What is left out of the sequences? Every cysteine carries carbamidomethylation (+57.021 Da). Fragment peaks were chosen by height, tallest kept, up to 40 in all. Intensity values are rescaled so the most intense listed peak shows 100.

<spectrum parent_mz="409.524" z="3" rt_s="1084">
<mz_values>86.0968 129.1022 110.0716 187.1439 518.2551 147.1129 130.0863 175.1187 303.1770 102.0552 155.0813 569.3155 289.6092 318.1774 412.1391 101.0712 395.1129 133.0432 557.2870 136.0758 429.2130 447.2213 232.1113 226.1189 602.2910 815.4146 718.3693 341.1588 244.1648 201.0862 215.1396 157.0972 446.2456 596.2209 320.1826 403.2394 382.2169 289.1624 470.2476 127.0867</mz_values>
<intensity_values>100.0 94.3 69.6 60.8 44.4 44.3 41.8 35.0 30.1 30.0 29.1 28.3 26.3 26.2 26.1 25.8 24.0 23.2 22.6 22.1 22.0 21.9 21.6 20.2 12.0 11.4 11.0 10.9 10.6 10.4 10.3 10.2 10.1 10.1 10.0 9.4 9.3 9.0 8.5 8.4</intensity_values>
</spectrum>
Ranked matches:
  CNHPSLAEGNK - 99%
Chemical formula: C49H79N17O18S; Share of listed intensity explained: 61%; Taxon: Homo sapiens
Peak identities:
86.0968  imm(L/I)
102.0552  imm(E)
110.0716  imm(H)
129.1022  y(1)-H2O
130.0863  y(1)-NH3
133.0432  a(1)
147.1129  y(1)
201.0862  internal AE
289.6092  b(5)-H2O^2
318.1774  y(3)
395.1129  b(3)-NH3
412.1391  b(3)
429.2130  y(4)-H2O
447.2213  y(4)
518.2551  y(5)
596.2209  b(5)
718.3693  y(7)
815.4146  y(8)

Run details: The sample derives from Homo sapiens. Recorded for this sample: material: cultured cells; medium: RPMI 1640 with 10% fetal calf serum. Protease: trypsin. Fragment ions were generated by HCD.